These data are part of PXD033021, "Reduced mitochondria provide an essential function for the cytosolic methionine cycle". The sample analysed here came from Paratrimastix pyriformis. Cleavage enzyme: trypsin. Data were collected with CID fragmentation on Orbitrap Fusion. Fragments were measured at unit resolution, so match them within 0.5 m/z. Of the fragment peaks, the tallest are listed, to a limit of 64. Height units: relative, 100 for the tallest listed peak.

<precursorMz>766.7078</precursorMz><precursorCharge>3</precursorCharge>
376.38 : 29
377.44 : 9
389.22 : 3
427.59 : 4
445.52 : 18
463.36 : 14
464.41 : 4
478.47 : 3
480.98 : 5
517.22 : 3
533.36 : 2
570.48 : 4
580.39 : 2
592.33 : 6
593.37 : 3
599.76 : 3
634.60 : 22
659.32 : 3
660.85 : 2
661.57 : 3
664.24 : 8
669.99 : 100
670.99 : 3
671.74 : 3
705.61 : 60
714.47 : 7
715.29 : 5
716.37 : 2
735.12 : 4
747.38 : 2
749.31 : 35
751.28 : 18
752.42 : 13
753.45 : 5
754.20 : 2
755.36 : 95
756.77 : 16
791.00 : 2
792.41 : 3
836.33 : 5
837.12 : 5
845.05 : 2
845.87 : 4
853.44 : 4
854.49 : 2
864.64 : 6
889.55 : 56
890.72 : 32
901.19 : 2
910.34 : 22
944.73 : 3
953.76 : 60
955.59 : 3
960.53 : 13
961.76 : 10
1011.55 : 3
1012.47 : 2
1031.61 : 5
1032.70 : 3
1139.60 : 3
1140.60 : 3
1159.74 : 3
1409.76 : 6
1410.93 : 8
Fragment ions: 533.36: y5 | 792.41: y8 | 889.55: y9 | 960.53: y10 | 480.98: y10^2 | 1031.61: y11 | 1159.74: y12 | 580.39: y12^2 | 751.28: b5 | 376.38: b5^2 | 1011.55: b7 | 1139.60: b8 | 669.99: b10^2 | 1409.76: b11 | 705.61: b11^2 | 445.52: y9^2 or a3 | 634.60: y6 or b9^2 | 890.72: y9 M+1 | 1012.47: b7 M+1 | 1032.70: y11 M+1 | 1140.60: b8 M+1
Best match: (tmt)-GGEMM(ox)PYQQAAPGTTSSALR
Conf.: 55%
Lower-ranked matches: (tmt)-GGEM(ox)MPYQQAAPGTTSSALR (40%)